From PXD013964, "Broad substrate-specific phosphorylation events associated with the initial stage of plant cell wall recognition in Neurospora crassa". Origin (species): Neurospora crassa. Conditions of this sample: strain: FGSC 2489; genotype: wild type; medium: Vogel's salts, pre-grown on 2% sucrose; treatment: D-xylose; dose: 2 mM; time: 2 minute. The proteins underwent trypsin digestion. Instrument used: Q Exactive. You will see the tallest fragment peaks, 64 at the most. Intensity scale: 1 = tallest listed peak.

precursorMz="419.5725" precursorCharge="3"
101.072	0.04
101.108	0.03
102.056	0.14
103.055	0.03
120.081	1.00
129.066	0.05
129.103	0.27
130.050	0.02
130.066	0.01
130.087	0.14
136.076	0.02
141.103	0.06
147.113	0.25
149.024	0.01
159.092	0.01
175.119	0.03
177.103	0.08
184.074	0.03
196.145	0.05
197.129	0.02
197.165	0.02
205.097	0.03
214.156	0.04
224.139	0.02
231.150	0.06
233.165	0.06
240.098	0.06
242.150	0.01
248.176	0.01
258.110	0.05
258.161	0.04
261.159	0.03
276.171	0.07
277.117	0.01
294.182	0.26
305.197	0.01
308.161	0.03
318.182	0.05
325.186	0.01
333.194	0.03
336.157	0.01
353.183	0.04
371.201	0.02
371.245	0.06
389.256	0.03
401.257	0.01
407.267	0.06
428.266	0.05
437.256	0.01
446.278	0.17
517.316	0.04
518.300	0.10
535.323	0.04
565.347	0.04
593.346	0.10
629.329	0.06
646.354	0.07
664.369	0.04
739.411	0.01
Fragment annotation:
y1	147.11
y2	294.18
y3	407.27
y4	535.32
y5	664.37
b2	276.17
b3	389.26
b4	446.28
b5	593.35
y1-H2O	129.10
y1-NH3	130.09
y4-H2O	517.32
y4-NH3	518.30
y5-H2O	646.35
b2-H2O	258.16
b3-H2O	371.25
b4-H2O	428.27
b6-NH3++	353.18
a1	101.11
a2	248.18
a5	565.35
GF-CO internal	177.10
GF internal	205.10
QI-CO internal	214.16
FL-CO internal	233.17
EQ-H2O internal	240.10
QI internal	242.15
EQ internal	258.11
FL internal	261.16
FE internal	277.12
FLG internal	318.18
immonium Q	101.07
immonium E	102.06
immonium F	120.08
Proposed peptide: KFLGFEQIFK (confident)
Mods: none
Precursor error: -0.7 ppm
Bond coverage: 8 of 9
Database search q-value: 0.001
Protein: NADP-specific glutamate dehydrogenase (gdh, P00369)
Residues: 93-102
Termini: one end was not made by the enzyme
Order not shown by the fragments: K1-F2